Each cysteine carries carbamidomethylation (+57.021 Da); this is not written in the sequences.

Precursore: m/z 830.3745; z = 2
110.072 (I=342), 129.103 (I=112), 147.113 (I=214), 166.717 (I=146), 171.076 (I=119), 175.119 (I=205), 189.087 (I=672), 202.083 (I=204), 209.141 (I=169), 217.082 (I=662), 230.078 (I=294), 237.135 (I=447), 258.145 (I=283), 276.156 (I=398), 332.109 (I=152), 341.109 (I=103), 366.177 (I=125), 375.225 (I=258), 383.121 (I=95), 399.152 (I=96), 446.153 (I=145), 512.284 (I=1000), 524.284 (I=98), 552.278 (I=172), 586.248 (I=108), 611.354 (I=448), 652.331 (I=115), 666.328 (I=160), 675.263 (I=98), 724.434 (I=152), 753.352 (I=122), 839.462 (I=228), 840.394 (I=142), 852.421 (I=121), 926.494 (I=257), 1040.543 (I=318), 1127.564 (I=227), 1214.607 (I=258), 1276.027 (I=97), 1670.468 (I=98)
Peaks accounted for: 147.113 y1, 276.156 y2, 375.225 y3, 512.284 y4, 611.354 y5, 724.434 y6, 839.462 y7, 926.494 y8, 1040.543 y9, 1127.564 y10, 1214.607 y11, 217.082 b2, 332.109 b3, 446.153 b4, 129.103 y1-H2O, 258.145 y2-H2O, 189.087 a2, 202.083 int. NS, 209.141 int. VH-CO, 230.078 int. N[+0.9840]N, 237.135 int. VH, 366.177 int. HVE, 110.072 H immonium
Call: SEN[+0.9840]NSSNSDIVHVEK
Posterior probability: 95%
Mods: deamidation on N3
Monoisotopic mass: 1658.7384 Da
Intensity explained: 78%
Organism: Homo sapiens
Observed mass: 1658.734 Da
Residues the ladder does not order: S1-E2

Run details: Taxonomy: Homo sapiens. Sample details: clinical group: histologically normal; time: adult; material: retina; extract: SDS-PAGE gel protein fractionation; method: gel fractionation, LTQ Orbitrap Velos; fraction: 17. The proteins underwent trypsin digestion. Fragmentation was carried out by HCD.